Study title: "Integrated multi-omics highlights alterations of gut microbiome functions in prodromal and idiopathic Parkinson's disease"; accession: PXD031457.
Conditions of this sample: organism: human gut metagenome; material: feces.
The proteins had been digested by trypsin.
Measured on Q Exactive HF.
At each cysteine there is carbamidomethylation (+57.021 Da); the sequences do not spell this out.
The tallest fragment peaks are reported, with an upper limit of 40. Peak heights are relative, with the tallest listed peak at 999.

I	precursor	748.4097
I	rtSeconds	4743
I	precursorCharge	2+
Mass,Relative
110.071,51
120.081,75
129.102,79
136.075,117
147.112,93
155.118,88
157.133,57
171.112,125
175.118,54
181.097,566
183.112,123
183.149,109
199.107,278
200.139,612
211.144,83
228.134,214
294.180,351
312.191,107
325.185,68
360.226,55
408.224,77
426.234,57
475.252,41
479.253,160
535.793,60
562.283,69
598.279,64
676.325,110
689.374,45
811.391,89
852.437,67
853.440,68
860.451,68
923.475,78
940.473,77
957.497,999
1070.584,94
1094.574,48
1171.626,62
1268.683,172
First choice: NLPTLPIANSDNVK
Estimated confidence: 0.99
Modified residues: none | Calculated mass: 1494.8042 Da | Explained intensity: 83% | Backbone bonds with an ion: 10 of 13 | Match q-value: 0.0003
Fragment assignments:
ion	m/z
y1-H2O	129.102
y1	147.112
int PT-CO	171.112
int PT-H2O	181.097
int LP-CO	183.149
int PT	199.107
a2	200.139
int LP	211.144
b2	228.134
int LPT-H2O	294.180
int LPT	312.191
b3	325.185
y3	360.226
b4-H2O	408.224
b4	426.234
y4	475.252
y9^2	479.253
y10^2	535.793
y5	562.283
int PIANSD	598.279
y6	676.325
y8	860.451
y9-NH3	940.473
y9	957.497
y10	1070.584
y11	1171.626
y12	1268.683